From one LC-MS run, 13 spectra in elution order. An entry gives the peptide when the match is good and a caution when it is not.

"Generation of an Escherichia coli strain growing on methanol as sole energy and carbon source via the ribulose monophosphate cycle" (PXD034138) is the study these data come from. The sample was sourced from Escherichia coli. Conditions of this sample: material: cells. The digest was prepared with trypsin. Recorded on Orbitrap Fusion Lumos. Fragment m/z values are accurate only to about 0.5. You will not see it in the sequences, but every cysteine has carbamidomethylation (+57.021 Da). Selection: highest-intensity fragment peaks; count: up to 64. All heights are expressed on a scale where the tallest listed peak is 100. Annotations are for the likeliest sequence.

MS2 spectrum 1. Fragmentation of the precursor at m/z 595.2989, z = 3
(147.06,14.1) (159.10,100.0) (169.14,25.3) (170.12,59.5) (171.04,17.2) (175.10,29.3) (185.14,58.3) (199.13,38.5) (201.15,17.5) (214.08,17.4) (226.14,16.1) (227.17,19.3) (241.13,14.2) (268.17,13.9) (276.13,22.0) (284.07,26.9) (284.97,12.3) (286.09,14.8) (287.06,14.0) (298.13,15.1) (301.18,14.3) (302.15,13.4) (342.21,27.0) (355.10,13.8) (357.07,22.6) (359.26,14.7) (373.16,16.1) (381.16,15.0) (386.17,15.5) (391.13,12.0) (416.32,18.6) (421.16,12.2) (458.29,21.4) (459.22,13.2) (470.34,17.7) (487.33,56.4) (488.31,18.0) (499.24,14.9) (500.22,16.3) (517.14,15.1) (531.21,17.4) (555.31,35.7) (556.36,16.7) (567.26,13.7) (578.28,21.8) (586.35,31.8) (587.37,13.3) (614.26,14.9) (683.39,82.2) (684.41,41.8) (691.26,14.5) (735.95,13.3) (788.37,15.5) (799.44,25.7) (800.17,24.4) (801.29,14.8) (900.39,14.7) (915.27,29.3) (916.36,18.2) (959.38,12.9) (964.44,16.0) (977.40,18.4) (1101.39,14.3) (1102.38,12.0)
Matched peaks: 159.10 imm(W), 683.39 y6, 487.33 y4, 684.41 y6+i, 586.35 y5, 342.21 y6²⁺, 284.07 b2-NH3, 799.44 y14²⁺, 416.32 y3, 488.31 y4+i, 286.09 y2-NH3, 301.18 b2, 1101.39 b9, 147.06 y1, 587.37 y5+i, 1102.38 b9+i
Peptide: WNNNRN[Deamidated]GEDPVAIRK
How sure: low, 60%
Competing matches: WNN[Deamidated]NRNGEDPVAIRK (very low, 30%); WNNN[Deamidated]RNGEDPVAIRK (very low, 5%)

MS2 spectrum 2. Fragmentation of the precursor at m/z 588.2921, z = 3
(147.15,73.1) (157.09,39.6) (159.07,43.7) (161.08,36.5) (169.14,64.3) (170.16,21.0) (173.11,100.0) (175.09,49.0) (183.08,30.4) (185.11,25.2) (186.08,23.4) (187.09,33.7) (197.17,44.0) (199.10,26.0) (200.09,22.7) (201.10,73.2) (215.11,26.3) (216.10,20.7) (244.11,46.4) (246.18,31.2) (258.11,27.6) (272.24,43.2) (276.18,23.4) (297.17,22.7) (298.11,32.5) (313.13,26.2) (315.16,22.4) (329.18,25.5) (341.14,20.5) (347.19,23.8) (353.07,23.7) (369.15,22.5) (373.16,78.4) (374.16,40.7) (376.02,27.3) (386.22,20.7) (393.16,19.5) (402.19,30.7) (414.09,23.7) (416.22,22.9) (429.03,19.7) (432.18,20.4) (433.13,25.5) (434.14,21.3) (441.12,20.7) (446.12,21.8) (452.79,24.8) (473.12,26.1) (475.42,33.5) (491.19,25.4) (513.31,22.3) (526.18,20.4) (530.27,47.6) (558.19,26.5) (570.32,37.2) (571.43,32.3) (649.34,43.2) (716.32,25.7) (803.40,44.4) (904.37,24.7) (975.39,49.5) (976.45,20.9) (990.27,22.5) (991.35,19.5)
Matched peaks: 147.15 y1, 159.07 imm(W), 649.34 y7, 187.09 a2, 246.18 y2, 558.19 b9²⁺, 215.11 b2, 473.12 b4, 329.18 y3-H2O, 491.19 y5, 347.19 y3, 416.22 y4-H2O, 369.15 y11³⁺, 432.18 y9²⁺
Peptide: VN[Deamidated]EEWKNNVGTGSTVK
How sure: high, 95%
Competing matches: -

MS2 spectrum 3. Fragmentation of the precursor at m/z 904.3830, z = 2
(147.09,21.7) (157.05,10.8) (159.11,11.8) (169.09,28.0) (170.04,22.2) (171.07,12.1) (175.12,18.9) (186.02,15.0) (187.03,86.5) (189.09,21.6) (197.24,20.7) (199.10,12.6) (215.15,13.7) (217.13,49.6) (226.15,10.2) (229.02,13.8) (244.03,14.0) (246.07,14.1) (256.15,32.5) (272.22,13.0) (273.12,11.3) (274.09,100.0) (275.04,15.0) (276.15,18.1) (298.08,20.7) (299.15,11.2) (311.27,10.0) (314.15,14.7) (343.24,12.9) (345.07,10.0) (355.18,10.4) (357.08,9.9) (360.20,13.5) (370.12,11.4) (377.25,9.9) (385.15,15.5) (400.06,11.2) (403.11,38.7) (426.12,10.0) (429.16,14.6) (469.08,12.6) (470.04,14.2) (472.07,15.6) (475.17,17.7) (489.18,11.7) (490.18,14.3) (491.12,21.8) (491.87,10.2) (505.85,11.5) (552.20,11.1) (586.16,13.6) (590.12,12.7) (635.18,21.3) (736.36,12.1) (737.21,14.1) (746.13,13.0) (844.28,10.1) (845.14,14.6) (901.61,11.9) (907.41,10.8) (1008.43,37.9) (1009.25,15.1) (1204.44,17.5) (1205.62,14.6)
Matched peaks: 274.09 b3, 217.13 b2, 403.11 b4, 1008.43 y9, 256.15 b3-H2O, 147.09 y1, 189.09 a2, 635.18 y5, 475.17 y4, 1204.44 y11, 472.07 b5-H2O, 385.15 b4-H2O, 1009.25 y9+i, 1205.62 y11+i, 490.18 b5, 246.07 a3 or y2, 586.16 b6-H2O, 360.20 y3, 199.10 b2-H2O, 736.36 y6, 907.41 y8
Peptide: [Formyl]-GMGESNPVTGNTCDNVK
How sure: high, 85%
Competing matches: -

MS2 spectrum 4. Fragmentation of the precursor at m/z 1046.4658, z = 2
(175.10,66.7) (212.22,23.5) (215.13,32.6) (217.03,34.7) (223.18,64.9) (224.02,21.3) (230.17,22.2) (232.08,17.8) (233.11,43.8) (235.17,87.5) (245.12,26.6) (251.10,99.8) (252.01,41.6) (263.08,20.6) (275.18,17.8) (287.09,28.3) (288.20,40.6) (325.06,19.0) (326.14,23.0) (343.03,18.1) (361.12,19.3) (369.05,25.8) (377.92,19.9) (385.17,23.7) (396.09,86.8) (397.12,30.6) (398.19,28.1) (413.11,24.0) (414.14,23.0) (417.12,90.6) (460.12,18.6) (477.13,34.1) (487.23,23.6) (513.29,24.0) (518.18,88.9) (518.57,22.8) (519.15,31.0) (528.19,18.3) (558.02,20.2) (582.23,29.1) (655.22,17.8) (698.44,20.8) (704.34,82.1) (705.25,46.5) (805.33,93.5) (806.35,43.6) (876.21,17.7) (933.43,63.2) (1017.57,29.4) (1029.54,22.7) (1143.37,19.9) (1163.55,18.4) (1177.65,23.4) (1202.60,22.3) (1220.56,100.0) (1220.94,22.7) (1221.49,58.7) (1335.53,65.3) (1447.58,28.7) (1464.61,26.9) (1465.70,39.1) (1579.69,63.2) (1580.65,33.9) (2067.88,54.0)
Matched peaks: 1220.56 y11, 251.10 b2, 805.33 y7, 417.12 y4, 518.18 y5, 396.09 b3-H2O, 704.34 y6, 175.10 y1, 1335.53 y12, 223.18 a2, 933.43 y8, 1579.69 y14, 705.25 y6+i, 233.11 b2-H2O, 806.35 y7+i, 1580.65 y14+i, 397.12 b3-H2O+i, 1017.57 y9-NH3, 582.23 y10²⁺, 1447.58 y13-NH3, 1464.61 y13, 513.29 b4, 414.14 b3, 1202.60 y11-H2O, 1163.55 y10, 343.03 y3-NH3, 232.08 y2
Peptide: YSYVDEN[Deamidated]GETKTWTGQGR
How sure: very high, 99%
Competing matches: -

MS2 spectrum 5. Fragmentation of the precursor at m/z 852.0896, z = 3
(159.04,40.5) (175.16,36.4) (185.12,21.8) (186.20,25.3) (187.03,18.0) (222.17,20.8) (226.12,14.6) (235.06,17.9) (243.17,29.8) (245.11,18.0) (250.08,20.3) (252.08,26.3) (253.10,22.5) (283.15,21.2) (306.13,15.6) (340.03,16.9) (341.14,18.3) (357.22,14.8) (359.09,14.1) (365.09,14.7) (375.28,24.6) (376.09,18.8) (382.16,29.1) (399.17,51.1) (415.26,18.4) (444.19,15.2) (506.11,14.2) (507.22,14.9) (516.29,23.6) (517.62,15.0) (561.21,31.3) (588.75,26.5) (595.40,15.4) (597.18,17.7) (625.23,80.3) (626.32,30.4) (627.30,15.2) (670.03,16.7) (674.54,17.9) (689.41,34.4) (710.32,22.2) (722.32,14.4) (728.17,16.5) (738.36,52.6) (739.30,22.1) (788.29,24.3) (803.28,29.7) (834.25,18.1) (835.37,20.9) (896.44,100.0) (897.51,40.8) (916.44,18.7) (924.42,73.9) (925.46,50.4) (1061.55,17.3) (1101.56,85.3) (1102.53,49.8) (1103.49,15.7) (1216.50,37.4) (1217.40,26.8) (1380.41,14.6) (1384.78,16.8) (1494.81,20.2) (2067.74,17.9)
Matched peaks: 896.44 a7, 1101.56 y10, 625.23 b5, 924.42 b7, 738.36 b6, 399.17 b3, 925.46 b7+i, 1102.53 y10+i, 159.04 imm(W), 1216.50 y11, 175.16 y1, 689.41 y6, 561.21 y5, 626.32 b5+i, 243.17 b2, 803.28 y7, 382.16 b3-NH3, 1217.40 y11+i, 588.75 b9²⁺, 375.28 y3, 710.32 a6, 739.30 b6+i, 916.44 y8, 597.18 a5, 1061.55 b8, 670.03 b10²⁺, 357.22 y3-H2O, 226.12 b2-NH3
Peptide: NQRPELWHNYN[Deamidated]GQINKGESIR
How sure: high, 85%
Competing matches: NQRPELWHN[Deamidated]YNGQINKGESIR (very low, 5%); NQRPELWHNYNGQ[Deamidated]INKGESIR (very low, 5%)

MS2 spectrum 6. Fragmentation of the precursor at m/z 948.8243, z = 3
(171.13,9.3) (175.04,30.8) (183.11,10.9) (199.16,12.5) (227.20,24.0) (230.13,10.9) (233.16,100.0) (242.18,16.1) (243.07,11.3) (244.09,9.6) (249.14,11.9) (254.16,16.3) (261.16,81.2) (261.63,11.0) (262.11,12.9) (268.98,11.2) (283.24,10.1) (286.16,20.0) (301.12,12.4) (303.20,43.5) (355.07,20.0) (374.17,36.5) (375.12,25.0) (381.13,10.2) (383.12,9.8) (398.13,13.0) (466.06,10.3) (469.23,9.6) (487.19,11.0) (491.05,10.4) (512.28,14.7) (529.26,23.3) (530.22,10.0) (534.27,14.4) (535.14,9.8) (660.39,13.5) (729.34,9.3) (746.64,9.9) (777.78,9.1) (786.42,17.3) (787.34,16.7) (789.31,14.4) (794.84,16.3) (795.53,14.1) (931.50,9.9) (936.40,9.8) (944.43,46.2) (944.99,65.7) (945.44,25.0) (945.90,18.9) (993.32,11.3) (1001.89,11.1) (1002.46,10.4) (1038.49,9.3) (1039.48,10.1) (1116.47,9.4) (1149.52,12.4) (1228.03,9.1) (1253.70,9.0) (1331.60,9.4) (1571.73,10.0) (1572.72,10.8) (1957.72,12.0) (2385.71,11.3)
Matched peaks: 944.43 y16²⁺, 303.20 y2, 175.04 y1, 529.26 y4, 286.16 y2-NH3, 794.84 y13²⁺, 242.18 b2, 512.28 y4-NH3, 660.39 y5, 1149.52 y9-H2O or b20-H2O²⁺, 1001.89 y17²⁺, 1572.72 y13-NH3+i, 530.22 y4+i, 1571.73 y13-NH3, 746.64 y12²⁺, 729.34 b19³⁺, 1038.49 y8, 1253.70 y21²⁺
Peptide: IKPYLLNN[Deamidated]GQNPPAREHLQMPEQR
How sure: low, 45%
Competing matches: IKPYLLNNGQNPPAREHLQ[Deamidated]MPEQR (very low, 35%)

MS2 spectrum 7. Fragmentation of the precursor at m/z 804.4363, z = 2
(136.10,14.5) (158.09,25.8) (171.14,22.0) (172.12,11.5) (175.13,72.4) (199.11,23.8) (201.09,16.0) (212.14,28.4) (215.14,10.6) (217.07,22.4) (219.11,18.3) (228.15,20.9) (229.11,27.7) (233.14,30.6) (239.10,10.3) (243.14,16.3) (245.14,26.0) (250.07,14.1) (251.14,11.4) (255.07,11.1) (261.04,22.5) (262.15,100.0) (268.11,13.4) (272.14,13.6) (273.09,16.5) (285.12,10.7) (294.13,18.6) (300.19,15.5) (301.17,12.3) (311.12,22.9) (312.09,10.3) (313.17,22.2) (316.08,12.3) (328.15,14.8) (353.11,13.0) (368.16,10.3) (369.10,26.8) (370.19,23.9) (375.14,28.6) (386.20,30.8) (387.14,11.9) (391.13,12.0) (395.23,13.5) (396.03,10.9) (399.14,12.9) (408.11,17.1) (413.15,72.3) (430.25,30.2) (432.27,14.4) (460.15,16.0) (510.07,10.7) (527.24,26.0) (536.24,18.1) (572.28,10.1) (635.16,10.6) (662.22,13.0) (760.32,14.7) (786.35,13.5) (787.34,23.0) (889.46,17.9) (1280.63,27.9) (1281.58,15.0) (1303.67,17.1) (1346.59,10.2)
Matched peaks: 262.15 y2, 175.13 y1, 430.25 y4-H2O, 1280.63 y11, 245.14 y2-NH3, 158.09 y1-NH3, 311.12 b2-NH3, 408.11 b3-NH3, 300.19 a2, 1281.58 y11+i, 328.15 b2, 136.10 imm(Y), 1346.59 b11, 572.28 b4
Peptide: [Carbamyl]-KRPFYQVVVADSR
How sure: high, 85%
Competing matches: -

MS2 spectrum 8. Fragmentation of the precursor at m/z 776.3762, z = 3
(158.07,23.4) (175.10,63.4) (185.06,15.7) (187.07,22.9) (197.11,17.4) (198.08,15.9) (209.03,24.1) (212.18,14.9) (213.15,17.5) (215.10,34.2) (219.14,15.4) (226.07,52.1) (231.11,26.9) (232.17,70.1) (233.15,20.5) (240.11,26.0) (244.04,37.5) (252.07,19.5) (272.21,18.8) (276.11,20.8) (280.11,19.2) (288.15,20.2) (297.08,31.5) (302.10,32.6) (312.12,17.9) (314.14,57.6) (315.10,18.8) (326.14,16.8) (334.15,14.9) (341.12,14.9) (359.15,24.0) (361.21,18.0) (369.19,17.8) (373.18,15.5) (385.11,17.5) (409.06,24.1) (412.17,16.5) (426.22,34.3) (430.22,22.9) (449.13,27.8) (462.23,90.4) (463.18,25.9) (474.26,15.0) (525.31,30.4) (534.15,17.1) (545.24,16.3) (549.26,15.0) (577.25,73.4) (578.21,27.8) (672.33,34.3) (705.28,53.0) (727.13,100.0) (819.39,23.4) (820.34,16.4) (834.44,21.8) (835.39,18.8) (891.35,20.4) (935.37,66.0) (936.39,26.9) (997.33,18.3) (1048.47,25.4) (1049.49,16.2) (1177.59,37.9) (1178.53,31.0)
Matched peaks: 462.23 y4 or b4, 577.25 y5, 232.17 y2, 935.37 y8, 175.10 y1, 705.28 y6, 226.07 b2-H2O, 1177.59 y10, 244.04 b2, 215.10 y2-NH3, 297.08 b3-H2O, 1178.53 y10+i, 578.21 y5+i, 936.39 y8+i, 1048.47 y9, 158.07 y1-NH3 or b3²⁺, 834.44 y7, 361.21 y3, 1049.49 y9+i
Peptide: N[Deamidated]QAFKNGEFIEITEKDTEGR
How sure: low, 55%
Competing matches: NQAFKN[Deamidated]GEFIEITEKDTEGR (very low, 30%); NQ[Deamidated]AFKNGEFIEITEKDTEGR (very low, 10%)

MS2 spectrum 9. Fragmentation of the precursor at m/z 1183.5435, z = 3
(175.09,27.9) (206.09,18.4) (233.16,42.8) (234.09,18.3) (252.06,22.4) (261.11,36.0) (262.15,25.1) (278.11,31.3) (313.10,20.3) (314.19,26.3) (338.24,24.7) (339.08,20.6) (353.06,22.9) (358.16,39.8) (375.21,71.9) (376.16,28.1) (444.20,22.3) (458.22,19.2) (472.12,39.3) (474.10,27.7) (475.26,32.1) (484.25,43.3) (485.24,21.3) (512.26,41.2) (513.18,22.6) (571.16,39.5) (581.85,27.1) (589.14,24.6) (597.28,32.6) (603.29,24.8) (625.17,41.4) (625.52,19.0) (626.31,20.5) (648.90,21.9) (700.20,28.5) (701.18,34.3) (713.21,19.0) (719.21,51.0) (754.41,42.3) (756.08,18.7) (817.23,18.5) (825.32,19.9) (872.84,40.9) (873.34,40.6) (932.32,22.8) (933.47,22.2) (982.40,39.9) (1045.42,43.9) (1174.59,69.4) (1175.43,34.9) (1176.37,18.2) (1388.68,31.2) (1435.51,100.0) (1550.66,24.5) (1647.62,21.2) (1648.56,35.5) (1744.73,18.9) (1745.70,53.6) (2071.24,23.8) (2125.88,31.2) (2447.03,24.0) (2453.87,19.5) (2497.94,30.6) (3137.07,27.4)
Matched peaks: 375.21 b3, 1174.59 y9, 1745.70 y14, 1045.42 y8, 484.25 a4, 233.16 a2, 754.41 b6, 625.17 b5, 512.26 b4, 873.34 y14²⁺, 982.40 b8, 358.16 b3-NH3, 571.16 y4-H2O, 261.11 b2, 1648.56 y13, 1175.43 y9+i, 701.18 y5-NH3, 597.28 a5, 475.26 y3, 1388.68 y11, 700.20 y5-H2O, 175.09 y1, 338.24 y2, 589.14 y4, 932.32 y7, 313.10 b5²⁺, 825.32 y13²⁺, 458.22 y3-NH3, 713.21 y18³⁺
Peptide: LFNHLENNQSQSNGGYPPYN[Deamidated]VELVDENHYR
How sure: low, 45%
Competing matches: LFNHLENNQSQSN[Deamidated]GGYPPYNVELVDENHYR (very low, 30%); LFNHLENNQSQSNGGYPPYNVELVDEN[Deamidated]HYR (very low, 5%)

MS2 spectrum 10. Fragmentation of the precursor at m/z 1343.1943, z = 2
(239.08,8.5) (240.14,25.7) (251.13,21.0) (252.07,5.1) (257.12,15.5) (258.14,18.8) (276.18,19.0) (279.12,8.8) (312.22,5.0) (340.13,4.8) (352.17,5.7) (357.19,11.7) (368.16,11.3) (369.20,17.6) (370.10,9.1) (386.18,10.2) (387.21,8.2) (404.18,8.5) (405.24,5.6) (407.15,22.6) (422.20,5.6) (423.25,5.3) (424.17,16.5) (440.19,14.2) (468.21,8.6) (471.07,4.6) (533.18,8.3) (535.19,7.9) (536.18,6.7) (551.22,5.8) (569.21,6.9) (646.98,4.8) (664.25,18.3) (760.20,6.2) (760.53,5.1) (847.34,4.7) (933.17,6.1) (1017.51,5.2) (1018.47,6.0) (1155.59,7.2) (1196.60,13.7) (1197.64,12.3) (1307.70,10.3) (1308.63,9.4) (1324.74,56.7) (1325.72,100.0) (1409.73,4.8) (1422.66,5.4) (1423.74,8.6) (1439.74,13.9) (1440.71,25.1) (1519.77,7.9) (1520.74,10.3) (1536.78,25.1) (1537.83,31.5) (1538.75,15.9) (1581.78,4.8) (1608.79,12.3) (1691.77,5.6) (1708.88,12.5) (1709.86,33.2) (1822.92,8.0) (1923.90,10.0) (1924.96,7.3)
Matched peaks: 1324.74 y12, 1536.78 y14, 407.15 b3, 251.13 a2, 664.25 b5, 1439.74 y13, 1708.88 y16, 1307.70 y12-NH3, 1308.63 y12-NH3+i, 279.12 b2, 1519.77 y14-NH3, 535.19 b4, 1691.77 y16-NH3, 1422.66 y13-NH3, 1017.51 y9, 760.53 y7, 847.34 b7-NH3
Peptide: MFQQEVTITAPN[Deamidated]GLHTRPAAQFVK
How sure: high, 90%
Competing matches: -

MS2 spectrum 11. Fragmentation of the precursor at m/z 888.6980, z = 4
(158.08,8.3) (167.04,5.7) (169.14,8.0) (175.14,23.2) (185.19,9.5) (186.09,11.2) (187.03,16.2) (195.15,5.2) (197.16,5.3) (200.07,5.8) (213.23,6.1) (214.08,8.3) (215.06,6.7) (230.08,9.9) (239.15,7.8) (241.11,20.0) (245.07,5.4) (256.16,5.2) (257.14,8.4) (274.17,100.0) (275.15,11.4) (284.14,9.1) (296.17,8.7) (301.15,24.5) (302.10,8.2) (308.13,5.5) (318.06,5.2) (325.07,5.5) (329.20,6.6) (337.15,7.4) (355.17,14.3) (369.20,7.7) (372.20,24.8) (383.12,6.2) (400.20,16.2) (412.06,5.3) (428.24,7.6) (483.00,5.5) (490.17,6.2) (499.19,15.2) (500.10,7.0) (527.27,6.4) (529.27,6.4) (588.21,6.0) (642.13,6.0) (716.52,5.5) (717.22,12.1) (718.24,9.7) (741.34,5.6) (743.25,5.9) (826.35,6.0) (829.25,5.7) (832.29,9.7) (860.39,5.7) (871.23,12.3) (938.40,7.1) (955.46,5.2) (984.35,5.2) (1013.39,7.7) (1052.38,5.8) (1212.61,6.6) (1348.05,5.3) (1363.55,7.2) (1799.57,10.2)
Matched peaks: 274.17 y2, 372.20 y3-NH3 or a4, 301.15 b3, 175.14 y1, 187.03 b2, 400.20 b4, 499.19 b5, 717.22 y7, 832.29 y8, 284.14 b3-NH3, 257.14 y2-NH3, 158.08 y1-NH3, 383.12 b4-NH3, 741.34 b7, 195.15 y3²⁺, 256.16 y2-H2O
Peptide: ADNVVLEN[Deamidated]GGRLDVLTGHTATNTRVDDGGTLDVR
How sure: low, 45%
Competing matches: ADNVVLENGGRLDVLTGHTATN[Deamidated]TRVDDGGTLDVR (very low, 10%)

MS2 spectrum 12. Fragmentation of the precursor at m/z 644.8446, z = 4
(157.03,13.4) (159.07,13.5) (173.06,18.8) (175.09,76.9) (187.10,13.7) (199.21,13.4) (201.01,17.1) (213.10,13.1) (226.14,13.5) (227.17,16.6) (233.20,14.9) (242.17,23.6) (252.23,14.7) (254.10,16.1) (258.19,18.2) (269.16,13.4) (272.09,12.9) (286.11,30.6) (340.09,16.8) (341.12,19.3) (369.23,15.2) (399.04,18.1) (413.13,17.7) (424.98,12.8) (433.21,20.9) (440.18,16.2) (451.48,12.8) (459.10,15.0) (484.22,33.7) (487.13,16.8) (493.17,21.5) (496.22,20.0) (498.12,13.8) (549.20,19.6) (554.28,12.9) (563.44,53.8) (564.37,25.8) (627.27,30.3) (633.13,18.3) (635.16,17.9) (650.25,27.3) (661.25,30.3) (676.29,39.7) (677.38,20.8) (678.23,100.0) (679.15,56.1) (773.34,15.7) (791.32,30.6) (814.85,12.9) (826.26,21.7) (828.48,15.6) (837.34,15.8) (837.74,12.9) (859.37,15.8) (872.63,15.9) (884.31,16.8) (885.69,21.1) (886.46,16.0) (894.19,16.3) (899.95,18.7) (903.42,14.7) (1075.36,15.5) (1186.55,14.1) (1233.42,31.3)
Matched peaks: 678.23 b5, 175.09 y1, 679.15 b5+i, 563.44 y4, 676.29 y5, 791.32 b6, 286.11 y2-NH3, 661.25 b5-NH3, 650.25 a5, 564.37 y4+i, 433.21 y3-NH3, 677.38 y5+i, 549.20 b4, 837.34 b14²⁺ or y14²⁺, 903.42 y7, 1186.55 y10, 157.03 y1-H2O
Peptide: [Carbamyl]-RYEGEIIQSDRPGENILLFKR
How sure: moderate, 80%
Competing matches: -

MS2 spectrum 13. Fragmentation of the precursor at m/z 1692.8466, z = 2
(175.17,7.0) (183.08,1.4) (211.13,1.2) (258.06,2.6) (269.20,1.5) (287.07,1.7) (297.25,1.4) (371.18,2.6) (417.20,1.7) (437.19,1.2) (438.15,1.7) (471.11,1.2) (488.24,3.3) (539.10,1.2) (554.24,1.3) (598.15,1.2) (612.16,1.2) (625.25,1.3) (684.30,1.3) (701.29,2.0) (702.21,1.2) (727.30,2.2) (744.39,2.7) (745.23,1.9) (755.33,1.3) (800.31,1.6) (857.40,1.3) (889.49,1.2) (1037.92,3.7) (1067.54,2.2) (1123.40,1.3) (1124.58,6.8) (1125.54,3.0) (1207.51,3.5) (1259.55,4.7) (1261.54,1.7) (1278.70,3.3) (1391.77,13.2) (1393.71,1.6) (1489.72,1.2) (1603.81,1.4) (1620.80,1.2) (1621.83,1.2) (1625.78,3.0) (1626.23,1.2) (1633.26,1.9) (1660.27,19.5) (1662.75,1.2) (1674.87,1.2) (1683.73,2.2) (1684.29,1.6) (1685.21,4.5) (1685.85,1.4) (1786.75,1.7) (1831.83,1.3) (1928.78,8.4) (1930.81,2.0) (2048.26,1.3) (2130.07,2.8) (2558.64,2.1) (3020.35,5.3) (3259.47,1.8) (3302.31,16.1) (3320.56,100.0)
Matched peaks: 1928.78 b18, 175.17 y1, 1124.58 y11, 1207.51 b23²⁺, 488.24 y4, 1125.54 y11+i, 744.39 y7, 371.18 b4, 1067.54 y10, 727.30 y7-NH3, 701.29 b7, 417.20 y3, 287.07 y2-NH3, 857.40 y8, 684.30 b7-NH3
Peptide: LGEAMQAVQFGNPAERNDIAM[Oxidation]GPLINAAALER isolated at M+1
How sure: high, 90%
Competing matches: -